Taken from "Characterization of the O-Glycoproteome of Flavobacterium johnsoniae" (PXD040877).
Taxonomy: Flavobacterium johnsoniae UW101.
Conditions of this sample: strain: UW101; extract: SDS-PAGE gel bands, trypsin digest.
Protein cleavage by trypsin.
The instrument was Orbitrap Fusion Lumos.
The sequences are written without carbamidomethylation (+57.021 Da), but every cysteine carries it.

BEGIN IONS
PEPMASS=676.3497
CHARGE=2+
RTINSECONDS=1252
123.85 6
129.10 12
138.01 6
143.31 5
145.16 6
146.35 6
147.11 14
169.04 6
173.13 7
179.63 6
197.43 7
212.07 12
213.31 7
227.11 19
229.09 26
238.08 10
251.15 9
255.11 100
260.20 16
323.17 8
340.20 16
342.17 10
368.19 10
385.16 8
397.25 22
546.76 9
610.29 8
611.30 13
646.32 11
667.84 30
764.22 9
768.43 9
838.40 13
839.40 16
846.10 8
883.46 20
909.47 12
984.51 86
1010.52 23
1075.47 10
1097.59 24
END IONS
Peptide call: [Delta:H(2)C(2)]-NNITDNKEHLK, probability 0.80
Precursor neutral mass: 1350.685 Da
Peak assignments: 147.11 [y1], 260.20 [y2], 397.25 [y3], 768.43 [y6], 883.46 [y7], 984.51 [y8], 1097.59 [y9], 255.11 [b2], 368.19 [b3], 546.76 [b9 2+], 129.10 [y1-H2O], 238.08 [b2-NH3], 1075.47 [b9-NH3], 227.11 [a2], 340.20 [a3], 667.84 [p-NH3 2+], 251.15 [int. HL]